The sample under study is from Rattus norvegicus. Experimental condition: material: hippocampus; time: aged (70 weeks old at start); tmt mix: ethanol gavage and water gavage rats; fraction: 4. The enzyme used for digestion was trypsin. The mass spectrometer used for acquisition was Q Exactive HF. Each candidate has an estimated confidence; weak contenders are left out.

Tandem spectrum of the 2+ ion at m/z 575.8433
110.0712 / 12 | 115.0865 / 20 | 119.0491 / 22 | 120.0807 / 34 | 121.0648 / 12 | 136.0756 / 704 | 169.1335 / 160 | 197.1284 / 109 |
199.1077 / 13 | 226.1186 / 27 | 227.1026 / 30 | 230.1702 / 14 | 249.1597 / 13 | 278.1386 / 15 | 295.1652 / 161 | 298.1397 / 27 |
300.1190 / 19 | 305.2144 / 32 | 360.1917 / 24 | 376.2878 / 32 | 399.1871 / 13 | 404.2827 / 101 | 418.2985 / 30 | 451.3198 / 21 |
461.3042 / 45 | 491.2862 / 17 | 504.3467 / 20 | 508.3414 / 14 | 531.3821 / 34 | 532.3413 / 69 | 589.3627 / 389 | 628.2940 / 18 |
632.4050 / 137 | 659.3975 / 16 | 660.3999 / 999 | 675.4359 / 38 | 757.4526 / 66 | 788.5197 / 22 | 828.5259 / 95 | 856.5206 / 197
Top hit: [+304.2071]-VGAGAPVYL (0.99)
PTMs: a TMTpro tag on the N-terminus; Formula: C48[13C]7H88N10[15N]2O14; Theoretical neutral mass: 1149.6718 Da; Intensity explained: 89%; Cleavages seen: 7 of 8
Peak labels:
136.0756  immonium Y
169.1335  internal PV-CO
197.1284  internal PV
226.1186  internal GAP
295.1652  y2
305.2144  tag ion
360.1917  internal PVY
376.2878  a1
404.2827  b1
461.3042  b2
491.2862  y4
504.3467  a3
532.3413  b3
589.3627  b4
632.4050  a5
660.3999  b5
757.4526  b6
828.5259  a7
856.5206  b7